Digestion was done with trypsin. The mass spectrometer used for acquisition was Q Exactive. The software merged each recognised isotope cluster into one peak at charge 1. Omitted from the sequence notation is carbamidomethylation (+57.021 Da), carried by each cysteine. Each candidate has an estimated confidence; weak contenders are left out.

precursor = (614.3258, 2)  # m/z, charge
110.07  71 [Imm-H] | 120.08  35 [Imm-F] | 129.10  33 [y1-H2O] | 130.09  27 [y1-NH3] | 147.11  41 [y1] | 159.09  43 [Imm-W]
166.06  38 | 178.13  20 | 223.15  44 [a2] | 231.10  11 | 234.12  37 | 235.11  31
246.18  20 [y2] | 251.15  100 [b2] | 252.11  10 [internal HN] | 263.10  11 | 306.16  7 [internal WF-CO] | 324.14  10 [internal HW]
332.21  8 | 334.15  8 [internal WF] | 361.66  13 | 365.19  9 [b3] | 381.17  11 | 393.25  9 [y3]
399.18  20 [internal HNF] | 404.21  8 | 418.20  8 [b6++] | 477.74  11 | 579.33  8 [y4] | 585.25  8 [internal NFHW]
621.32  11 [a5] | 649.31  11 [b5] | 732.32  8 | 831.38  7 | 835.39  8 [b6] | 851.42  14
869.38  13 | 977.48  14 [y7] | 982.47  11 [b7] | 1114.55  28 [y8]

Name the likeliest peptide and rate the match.
LHNFHWFVK (high)